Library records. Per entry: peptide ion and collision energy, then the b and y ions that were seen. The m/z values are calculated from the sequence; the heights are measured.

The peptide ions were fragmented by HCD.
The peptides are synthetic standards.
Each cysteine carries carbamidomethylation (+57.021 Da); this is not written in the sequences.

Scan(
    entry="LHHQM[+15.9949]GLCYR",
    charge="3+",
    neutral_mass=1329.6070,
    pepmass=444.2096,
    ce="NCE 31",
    mz=[175.119, 249.610, 251.150, 258.638, 332.155, 338.182, 360.666, 388.209, 417.208, 498.213, 516.268, 540.739, 609.269, 611.297, 668.318, 720.325, 815.354, 833.409],
    intensity=[33, 5, 24, 12, 8, 20, 17, 26, 14, 100, 8, 28, 39, 15, 60, 10, 9, 7],
    ion=["y1+", "y3++", "b2+", "b4++", "b5++", "y2+", "b6++", "b3+", "b7++", "y3+", "b4+", "y8++", "y9++", "y4+", "y5+", "b6+", "y6+", "b7+"]
)

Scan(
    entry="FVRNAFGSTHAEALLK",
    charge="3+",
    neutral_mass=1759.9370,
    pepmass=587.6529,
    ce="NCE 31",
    mz=[147.113, 260.197, 373.281, 391.232, 441.756, 444.318, 485.272, 513.783, 559.281, 573.361, 588.325, 594.799, 644.398, 659.320, 694.839, 735.394, 751.381, 781.457, 792.415, 807.923, 879.447, 882.504, 980.495],
    intensity=[30, 13, 1, 20, 5, 4, 4, 4, 14, 6, 56, 15, 23, 48, 100, 5, 34, 12, 7, 7, 7, 1, 18],
    ion=["y1+", "y2+", "y3+", "y7++", "y8++", "y4+", "y9++", "y10++", "b10++", "y5+", "b5+", "b11++", "y6+", "b12++", "b13++", "b6+", "b14++", "y7+", "b7+", "b15++", "b8+", "y8+", "b9+"]
)

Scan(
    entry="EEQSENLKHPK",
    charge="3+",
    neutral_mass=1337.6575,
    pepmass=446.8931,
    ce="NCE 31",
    mz=[147.113, 244.166, 368.727, 381.224, 433.248, 476.764, 509.319, 540.793, 622.404, 736.446],
    intensity=[10, 75, 19, 16, 6, 100, 11, 20, 5, 12],
    ion=["y1+", "y2+", "y6++", "y3+", "y7++", "y8++", "y4+", "y9++", "y5+", "y6+"]
)

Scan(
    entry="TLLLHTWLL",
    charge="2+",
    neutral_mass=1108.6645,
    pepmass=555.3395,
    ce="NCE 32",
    mz=[132.102, 215.139, 245.186, 328.223, 433.250, 578.366, 669.372, 679.414, 782.456, 865.493, 895.540, 978.577],
    intensity=[77, 100, 32, 13, 6, 31, 22, 50, 11, 53, 43, 22],
    ion=["y1+", "b2+", "y2+", "b3+", "b7++", "b5+", "y5+", "b6+", "y6+", "b7+", "y7+", "b8+"]
)